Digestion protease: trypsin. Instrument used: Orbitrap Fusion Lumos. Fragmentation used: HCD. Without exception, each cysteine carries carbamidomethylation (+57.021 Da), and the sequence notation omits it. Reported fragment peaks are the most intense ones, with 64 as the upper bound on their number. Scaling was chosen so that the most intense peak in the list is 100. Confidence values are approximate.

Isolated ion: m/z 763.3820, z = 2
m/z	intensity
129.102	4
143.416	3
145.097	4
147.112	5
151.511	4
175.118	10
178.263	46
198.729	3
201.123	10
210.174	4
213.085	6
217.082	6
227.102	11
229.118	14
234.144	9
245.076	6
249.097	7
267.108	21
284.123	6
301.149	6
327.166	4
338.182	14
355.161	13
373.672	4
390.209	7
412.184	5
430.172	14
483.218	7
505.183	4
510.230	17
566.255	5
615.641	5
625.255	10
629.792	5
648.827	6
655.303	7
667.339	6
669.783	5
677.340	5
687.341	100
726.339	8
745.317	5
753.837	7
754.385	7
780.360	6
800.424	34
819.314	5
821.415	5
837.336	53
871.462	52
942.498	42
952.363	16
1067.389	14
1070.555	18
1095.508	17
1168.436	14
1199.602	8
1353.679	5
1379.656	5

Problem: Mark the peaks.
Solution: 175.118 -> y1 +R, 390.209 -> y3 +QS, 687.341 -> y6 +PAE, 800.424 -> y7 +L, 871.462 -> y8 +A, 942.498 -> y9 +A, 1070.555 -> y10 +Q, 1199.602 -> y11 +E, 648.827 -> y12++ +P, 1353.679 -> y13 +G, 677.340 -> y13++, 327.166 -> b4, 655.303 -> b7 +EQA, 726.339 -> b8 +A, 566.255 -> b6-H2O, 821.415 -> b9-H2O, 145.097 -> a2, 227.102 -> internal PE, 284.123 -> internal GPE, 355.161 -> internal PEQ, 412.184 -> internal GPEQ

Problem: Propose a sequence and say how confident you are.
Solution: TAGPEQAALPAEQSR
Probability: 99%

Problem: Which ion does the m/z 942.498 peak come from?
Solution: The signal at m/z 942.498 is annotated y9: the last 9 residues (AALPAEQSR), charge 1+.